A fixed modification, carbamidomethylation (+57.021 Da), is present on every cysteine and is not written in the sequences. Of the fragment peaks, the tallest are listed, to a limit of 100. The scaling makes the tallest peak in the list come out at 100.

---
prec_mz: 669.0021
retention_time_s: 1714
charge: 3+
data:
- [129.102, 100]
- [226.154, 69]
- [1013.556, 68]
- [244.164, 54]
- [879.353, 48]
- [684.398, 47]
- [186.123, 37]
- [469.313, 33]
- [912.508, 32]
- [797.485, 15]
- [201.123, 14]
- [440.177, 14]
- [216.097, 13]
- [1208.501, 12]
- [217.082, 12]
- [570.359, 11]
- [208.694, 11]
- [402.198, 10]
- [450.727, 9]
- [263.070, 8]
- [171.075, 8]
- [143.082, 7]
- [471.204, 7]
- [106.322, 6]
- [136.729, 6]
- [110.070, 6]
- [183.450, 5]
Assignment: GKSESQM(ox)DITDINTPKPK (99%)
Elemental formula: C83H141N23O32S; Monoisotopic mass: 2003.9834 Da; Precursor neutral mass: 2003.984 Da
Fragment matches:
- y1-H2O, 129.102
- b2, 186.123
- int(SQ), 216.097
- int(SE), 217.082
- y2-H2O, 226.154
- y2, 244.164
- int(M(ox)D), 263.070
- b4, 402.198
- b8++, 440.177
- y4, 469.313
- y5, 570.359
- y6, 684.398
- y7, 797.485
- b8, 879.353
- y8, 912.508
- y9, 1013.556
- b11, 1208.501

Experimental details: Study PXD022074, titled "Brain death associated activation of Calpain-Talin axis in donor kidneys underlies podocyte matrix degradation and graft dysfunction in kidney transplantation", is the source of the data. Organism of origin: Homo sapiens. Sample details: run type: fraction series; material: kidney cortex biopsy, pooled; fraction: gel slice 07. enzyme=trypsin. For these measurements the instrument was Q Exactive HF.